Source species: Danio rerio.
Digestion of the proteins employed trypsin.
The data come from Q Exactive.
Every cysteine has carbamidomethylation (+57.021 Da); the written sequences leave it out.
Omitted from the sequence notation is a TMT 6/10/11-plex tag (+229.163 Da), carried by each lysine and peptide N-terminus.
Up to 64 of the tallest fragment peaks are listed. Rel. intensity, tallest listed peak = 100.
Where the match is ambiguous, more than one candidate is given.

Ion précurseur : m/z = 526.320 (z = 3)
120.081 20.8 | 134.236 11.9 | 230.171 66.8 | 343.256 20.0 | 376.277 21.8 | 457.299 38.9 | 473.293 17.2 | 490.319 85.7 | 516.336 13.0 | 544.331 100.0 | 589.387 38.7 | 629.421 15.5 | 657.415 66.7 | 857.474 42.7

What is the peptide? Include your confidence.
LNSLMSLVNK
How sure: 99%
Competing matches: none in contention

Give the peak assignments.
{"b3": 544.331, "y2": 490.319, "intact tag": 230.171, "b4": 657.415, "b6-H2O": 857.474, "b2": 457.299, "y3": 589.387, "y1": 376.277, "b1": 343.256, "y2-NH3": 473.293, "a4": 629.421, "a3": 516.336}

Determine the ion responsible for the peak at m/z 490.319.
It is y2 at m/z 490.319: the last 2 residues (NK), charge 1+.